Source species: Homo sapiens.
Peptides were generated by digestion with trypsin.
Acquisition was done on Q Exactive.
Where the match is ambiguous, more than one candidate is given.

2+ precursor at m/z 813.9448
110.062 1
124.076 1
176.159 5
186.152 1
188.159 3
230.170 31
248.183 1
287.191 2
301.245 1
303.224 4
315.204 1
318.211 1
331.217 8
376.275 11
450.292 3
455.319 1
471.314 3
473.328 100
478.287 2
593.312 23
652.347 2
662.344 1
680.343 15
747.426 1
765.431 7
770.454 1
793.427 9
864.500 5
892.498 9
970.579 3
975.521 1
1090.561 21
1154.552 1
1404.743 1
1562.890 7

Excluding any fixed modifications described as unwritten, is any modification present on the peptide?
Yes, a TMT 6/10/11-plex tag on the N-terminus, oxidation on M7 and a TMT 6/10/11-plex tag on K10.

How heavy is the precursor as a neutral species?
1625.875 Da, found by subtracting 1.00728 from the m/z and multiplying the difference by 2.

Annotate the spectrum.
y1 +K(+229.16) (376.275); y2 +P (473.328); b1 +(+229.16)-T (331.217); b2 +F (478.287); b3 +D (593.312); b4 +S (680.343); b5 +I (793.427); b6 +V (892.498); b8 +M(+15.99)D (1154.552); y2-H2O (455.319); y7-CH4SO (970.579); b8-CH4SO (1090.561); a1 (303.224); a2 (450.292); a4 (652.347); a5 (765.431); a6 (864.500); cleaved tag (230.170)

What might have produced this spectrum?
(+229.16)-TFDSIVM(+15.99)DPK(+229.16)
Conf.: 99%

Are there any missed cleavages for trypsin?
No missed cleavages.

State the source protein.
Protein disulfide-isomerase A4 (PDIA4, P13667), residues 534 to 543.

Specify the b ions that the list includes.
b1, b2, b3, b4, b5, b6 and b8.

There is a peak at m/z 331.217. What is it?
Ion b1 is the peak at m/z 331.217: the first residue (T), charge 1+.